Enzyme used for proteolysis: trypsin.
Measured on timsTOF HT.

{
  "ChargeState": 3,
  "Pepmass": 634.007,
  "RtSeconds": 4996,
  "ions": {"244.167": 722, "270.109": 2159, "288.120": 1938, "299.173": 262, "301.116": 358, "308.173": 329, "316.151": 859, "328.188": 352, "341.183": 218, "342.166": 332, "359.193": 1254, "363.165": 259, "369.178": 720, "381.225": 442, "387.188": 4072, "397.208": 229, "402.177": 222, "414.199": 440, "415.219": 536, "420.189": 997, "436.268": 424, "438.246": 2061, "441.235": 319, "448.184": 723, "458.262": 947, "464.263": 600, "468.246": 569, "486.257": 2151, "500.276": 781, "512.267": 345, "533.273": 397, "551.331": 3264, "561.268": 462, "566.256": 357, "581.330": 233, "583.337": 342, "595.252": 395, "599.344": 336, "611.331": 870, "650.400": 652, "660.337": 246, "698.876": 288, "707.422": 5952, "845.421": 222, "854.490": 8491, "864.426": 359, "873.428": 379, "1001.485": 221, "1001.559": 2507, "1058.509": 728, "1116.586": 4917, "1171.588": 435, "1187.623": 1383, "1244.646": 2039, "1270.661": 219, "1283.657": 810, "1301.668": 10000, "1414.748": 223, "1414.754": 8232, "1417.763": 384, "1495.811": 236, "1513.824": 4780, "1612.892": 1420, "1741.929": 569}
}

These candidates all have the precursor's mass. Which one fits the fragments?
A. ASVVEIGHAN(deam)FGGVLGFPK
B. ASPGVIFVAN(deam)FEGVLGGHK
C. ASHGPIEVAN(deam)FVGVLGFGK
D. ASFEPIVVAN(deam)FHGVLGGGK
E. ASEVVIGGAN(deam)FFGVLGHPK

(E)

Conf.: 99%
Annotation:
ion	m/z
y2	244.17
b3-H2O	270.11
b3	288.12
internal IGGA	299.17
internal GGAN(deam)	301.12
internal LGH	308.17
internal SEV	316.15
internal EVV	328.19
a4	359.19
b4-H2O	369.18
y3	381.23
b4	387.19
internal SEVV	415.22
y4	438.25
a5	458.26
b5-H2O	468.25
b5	486.26
y5	551.33
b6-H2O	581.33
b6	599.34
y6	650.40
y7	707.42
y8	854.49
y9	1001.56
y10	1116.59
y11	1187.62
y12	1244.65
y13	1301.67
y14	1414.75
y15	1513.82
y16	1612.89
y17	1741.93